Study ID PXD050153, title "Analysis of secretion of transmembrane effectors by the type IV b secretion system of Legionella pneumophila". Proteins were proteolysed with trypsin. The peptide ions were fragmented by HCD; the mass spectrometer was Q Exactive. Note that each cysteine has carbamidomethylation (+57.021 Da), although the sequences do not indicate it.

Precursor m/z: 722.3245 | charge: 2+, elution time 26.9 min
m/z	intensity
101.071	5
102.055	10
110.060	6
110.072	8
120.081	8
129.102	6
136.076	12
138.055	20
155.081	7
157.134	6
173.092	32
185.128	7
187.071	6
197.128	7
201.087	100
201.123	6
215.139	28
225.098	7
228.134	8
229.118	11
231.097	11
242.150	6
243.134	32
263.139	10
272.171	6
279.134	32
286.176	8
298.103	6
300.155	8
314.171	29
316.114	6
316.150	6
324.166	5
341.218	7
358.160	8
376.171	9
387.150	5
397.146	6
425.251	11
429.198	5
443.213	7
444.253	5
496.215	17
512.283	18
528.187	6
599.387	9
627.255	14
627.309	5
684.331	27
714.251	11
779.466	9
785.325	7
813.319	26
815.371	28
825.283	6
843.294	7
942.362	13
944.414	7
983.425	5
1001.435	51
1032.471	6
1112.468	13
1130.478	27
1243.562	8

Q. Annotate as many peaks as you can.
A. 102.055 -> immonium E; 110.072 -> immonium H; 173.092 -> a2; 187.071 -> EG internal; 201.087 -> b2; 215.139 -> EI-CO internal; 225.098 -> SH internal; 243.134 -> EI internal; 286.176 -> a3; 298.103 -> EGE-H2O internal; 300.155 -> IEG internal; 314.171 -> b3; 316.114 -> EGE internal; 324.166 -> SHV internal; 397.146 -> GDSH internal; 425.251 -> y4; 429.198 -> EIEG internal; 443.213 -> b4; 512.283 -> y5; 627.309 -> y6; 684.331 -> y7; 815.371 -> y8; 944.414 -> y9; 983.425 -> y10-H2O; 1001.435 -> y10; 1112.468 -> y11-H2O; 1130.478 -> y11; 1243.562 -> y12

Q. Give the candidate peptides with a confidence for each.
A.
1. AEIEGEMGDSHVGL [0.99]

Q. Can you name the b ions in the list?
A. b2, b3 and b4.

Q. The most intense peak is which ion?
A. The signal at m/z 201.087 corresponds to b2, namely the first 2 residues (AE), charge 1+.